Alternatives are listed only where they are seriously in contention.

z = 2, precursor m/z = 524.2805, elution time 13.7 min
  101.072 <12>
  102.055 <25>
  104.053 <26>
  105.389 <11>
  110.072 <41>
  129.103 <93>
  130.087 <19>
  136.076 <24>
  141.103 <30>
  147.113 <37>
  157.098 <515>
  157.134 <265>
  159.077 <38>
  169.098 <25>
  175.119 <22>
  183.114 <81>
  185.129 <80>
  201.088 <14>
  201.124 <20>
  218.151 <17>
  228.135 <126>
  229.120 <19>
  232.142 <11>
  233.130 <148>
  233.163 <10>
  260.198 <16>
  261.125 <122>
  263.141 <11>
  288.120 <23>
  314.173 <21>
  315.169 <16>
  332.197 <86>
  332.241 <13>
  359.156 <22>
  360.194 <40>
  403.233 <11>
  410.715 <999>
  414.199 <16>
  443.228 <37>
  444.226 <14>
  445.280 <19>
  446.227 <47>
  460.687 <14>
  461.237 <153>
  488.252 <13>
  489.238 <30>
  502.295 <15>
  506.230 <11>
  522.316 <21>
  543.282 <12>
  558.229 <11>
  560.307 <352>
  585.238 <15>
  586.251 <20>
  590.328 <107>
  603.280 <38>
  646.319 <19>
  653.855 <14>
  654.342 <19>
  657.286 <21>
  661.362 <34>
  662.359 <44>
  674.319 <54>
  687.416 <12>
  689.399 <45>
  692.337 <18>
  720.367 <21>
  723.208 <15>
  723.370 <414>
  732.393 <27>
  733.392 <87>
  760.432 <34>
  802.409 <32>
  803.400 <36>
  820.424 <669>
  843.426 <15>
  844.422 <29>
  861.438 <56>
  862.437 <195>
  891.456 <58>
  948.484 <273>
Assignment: VGAPYVENAK
Confidence: 0.99
Other possibilities: nothing close
Formula: C47H74N12O15
Mass error: +6.5 ppm
Intensity explained: 73%
Bonds covered: 9 of 9
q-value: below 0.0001
Taxon: Nitratidesulfovibrio vulgaris
Measured neutral mass: 1046.546 Da
Stretches of unproven order: none
Ions assigned: {"410.715": "y7²⁺", "820.424": "y7", "157.098": "b2", "723.370": "y6", "560.307": "y5", "948.484": "y9", "461.237": "y4", "233.130": "int(PY-CO)", "228.135": "b3", "261.125": "int(PY)", "129.103": "a2", "332.197": "y3", "891.456": "y8", "674.319": "int(PYVENA)", "360.194": "int(PYV)", "603.280": "int(PYVEN)", "443.228": "y4-H2O", "147.113": "y1", "803.400": "y7-NH3", "802.409": "y7-H2O", "489.238": "int(PYVE)", "141.103": "int(AP-CO)", "102.055": "imm(E)", "169.098": "int(AP)", "136.076": "imm(Y)", "201.124": "y2-NH3", "130.087": "y1-NH3", "229.120": "int(VE)", "218.151": "y2", "315.169": "y3-NH3", "414.199": "int(VENA)", "488.252": "b5", "543.282": "y5-NH3", "506.230": "int(YVEN)", "263.141": "int(YV)"}

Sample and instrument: Organisms in this study: Nitratidesulfovibrio vulgaris str. Hildenborough and Methanococcus maripaludis S2. Sample details: material: whole cells; medium: CCMA medium, anaerobic, 37 °C; time: stationary phase. The protease here was trypsin. The spectra come from Orbitrap Exploris 480, and fragmentation was by HCD.